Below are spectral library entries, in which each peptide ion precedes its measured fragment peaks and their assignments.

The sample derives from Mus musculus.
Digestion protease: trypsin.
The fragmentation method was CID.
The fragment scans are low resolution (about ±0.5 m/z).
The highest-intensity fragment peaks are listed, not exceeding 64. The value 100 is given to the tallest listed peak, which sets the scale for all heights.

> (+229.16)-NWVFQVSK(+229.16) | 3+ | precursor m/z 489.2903
230.18 1
276.13 2
277.04 1
281.81 3 y3^2
288.76 6
315.38 2
328.23 3
345.71 5 y4^2
361.28 2
363.87 6
370.30 6
375.48 3
376.19 42 y1
377.20 7 y1 M+1
388.57 5 b4^2
397.11 1
431.44 1
444.70 3
445.41 49
452.77 12 b5^2
454.28 2
462.13 1
463.15 70 y2
464.17 18 y2 M+1
465.60 2
472.01 2
474.08 2
476.87 8
477.52 8
480.13 1
483.04 71 precursor-H2O^3
501.15 4
502.05 100 b6^2 or a2
530.69 1
531.63 2
536.32 3
545.50 93 b7^2
562.23 5 y3
576.24 9
577.32 2
629.11 4 b3
630.00 1 b3 M+1
655.09 1
726.29 9
727.25 4
739.19 2
776.00 1
889.25 8
890.31 6
891.32 1
904.13 4
905.23 1
How sure: almost certain, 98%

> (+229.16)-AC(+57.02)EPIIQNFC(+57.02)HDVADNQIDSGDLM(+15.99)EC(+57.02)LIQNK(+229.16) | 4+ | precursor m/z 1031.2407
376.22 21 y1
490.13 42 y2
491.22 13 y2 M+1
600.21 13 y3-H2O
601.16 34
618.24 100 y3
619.26 22 y3 M+1
731.17 37 y4
732.26 16 y4 M+1
827.36 31
844.29 13 y5
884.97 13
907.74 75 b13^2
942.77 74 b14^2
943.92 44
991.77 25 b15-NH3^2 or b15-H2O^2
994.72 15
996.29 14
997.24 24
1000.34 23 b15^2
1000.98 23
1001.92 15
1004.28 17 y6
1005.12 24 y15^2
1006.81 15
1009.88 41
1010.50 40
1011.35 54
1015.60 31
1017.17 79
1022.56 25
1040.47 15
1057.41 21 b16^2
1063.52 18
1093.53 19
1095.22 25
1101.32 48
1121.37 53 b17^2
1122.38 37
1125.75 22
1131.40 27
1132.05 16
1133.30 14
1163.41 25
1164.55 14
1169.43 93
1177.65 36
1178.26 72 b18^2 or y28^3
1179.00 78
1205.87 14
1235.59 46 b19^2
1236.48 43
1244.00 16
1250.14 73
1279.46 42 b20^2
1280.47 24
1308.23 29
1365.40 52 b22^2
1421.67 17 b23^2
1422.42 28
1495.72 35
1560.12 22 b25^2
1696.95 31
1753.61 23
How sure: almost certain, 99%